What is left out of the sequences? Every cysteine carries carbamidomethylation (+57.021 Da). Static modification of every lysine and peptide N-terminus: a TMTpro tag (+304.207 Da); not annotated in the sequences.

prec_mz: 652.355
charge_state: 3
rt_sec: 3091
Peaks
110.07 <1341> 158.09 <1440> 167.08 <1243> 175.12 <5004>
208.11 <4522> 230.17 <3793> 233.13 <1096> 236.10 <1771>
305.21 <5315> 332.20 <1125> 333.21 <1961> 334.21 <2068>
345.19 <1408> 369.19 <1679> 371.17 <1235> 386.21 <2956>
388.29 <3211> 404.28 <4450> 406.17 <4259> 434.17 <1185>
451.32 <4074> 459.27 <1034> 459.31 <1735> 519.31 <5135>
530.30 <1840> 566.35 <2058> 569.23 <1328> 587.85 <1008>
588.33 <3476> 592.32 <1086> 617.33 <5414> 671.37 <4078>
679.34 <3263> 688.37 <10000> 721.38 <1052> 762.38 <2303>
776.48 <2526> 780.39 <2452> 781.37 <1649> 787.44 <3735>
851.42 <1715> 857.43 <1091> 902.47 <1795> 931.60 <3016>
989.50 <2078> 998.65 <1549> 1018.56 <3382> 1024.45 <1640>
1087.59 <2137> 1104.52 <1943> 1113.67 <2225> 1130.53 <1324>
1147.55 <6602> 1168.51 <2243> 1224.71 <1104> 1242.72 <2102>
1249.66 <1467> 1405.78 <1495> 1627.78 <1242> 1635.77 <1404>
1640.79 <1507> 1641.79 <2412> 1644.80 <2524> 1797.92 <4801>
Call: TMEDQDLKPNR
Confidence: probable, 90%
Could also be: none in contention
Modifications: only the fixed ones; Elemental formula: C70[13C]14H141N19[15N]4O27S; Share of listed intensity explained: 15%; Cleavages seen: 4 of 10; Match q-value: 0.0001; From protein: General transcription factor IIH subunit 2 (Gtf2h2, Q9JIB4); Protein's organism: Mus musculus; Order taken from the database: T1-D4, Q5-D6, L7-K8, P9-N10
Peak labels: 158.09 -> y1-NH3, 175.12 -> y1, 305.21 -> whole tag, 369.19 -> y3-NH3, 386.21 -> y3, 587.85 -> y7 2+, 781.37 -> b4, 931.60 -> y5, 1024.45 -> b6

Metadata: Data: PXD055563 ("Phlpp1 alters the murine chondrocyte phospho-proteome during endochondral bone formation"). organism=Mus musculus. Recorded for this sample: material: chondrocytes; extract: total protein (unenriched); fraction: 10. Proteolysis was carried out with trypsin. The measurements were made on Orbitrap Fusion Lumos.